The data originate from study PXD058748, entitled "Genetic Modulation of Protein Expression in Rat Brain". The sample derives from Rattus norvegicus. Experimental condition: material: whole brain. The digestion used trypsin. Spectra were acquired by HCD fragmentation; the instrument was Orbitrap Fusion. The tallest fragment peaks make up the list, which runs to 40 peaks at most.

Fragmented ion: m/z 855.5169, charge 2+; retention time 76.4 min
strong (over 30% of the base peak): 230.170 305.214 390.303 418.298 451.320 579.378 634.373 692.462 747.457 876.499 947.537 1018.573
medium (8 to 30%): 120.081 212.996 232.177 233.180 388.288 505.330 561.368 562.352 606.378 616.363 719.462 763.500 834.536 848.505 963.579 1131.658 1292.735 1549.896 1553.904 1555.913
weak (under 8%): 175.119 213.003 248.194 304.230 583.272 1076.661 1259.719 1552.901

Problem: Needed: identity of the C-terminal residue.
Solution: It is lysine (K).

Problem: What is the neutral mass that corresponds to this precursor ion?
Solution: 1709.019 Da = 2 × (m/z − 1.00728).

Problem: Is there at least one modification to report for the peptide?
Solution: Yes, it bears a TMTpro tag on the N-terminus and a TMTpro tag on K10.

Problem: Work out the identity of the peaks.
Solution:
451.320: y1 +K[+304.2071]
579.378: y2 +Q
692.462: y3 +L
763.500: y4 +A
834.536: y5 +A
963.579: y6 +E
1076.661: y7 +L
1292.735: y9 +SE
418.298: b1 +[+304.2071]-I
505.330: b2 +S
634.373: b3 +E
747.457: b4 +L
876.499: b5 +E
947.537: b6 +A
1018.573: b7 +A
1131.658: b8 +L
1259.719: b9 +Q
561.368: y2-H2O
562.352: y2-NH3
616.363: b3-H2O
390.303: a1
606.378: a3
719.462: a4
848.505: a5
305.214: tag ion

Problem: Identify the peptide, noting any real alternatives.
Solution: [+304.2071]-ISELEAALQK[+304.2071]
Estimated confidence: very strong
Runners-up: none

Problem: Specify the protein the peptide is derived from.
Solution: Hook microtubule-tethering protein 1 (Hook1, A0ABK0LH30), residues 590 to 599 (other genes whose proteins hold it: 1).

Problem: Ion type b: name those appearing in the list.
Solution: b1, b2, b3, b4, b5, b6, b7, b8 and b9.

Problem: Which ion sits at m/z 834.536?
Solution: What appears at m/z 834.536 is y5, namely the last 5 residues (AALQK), charge 1+.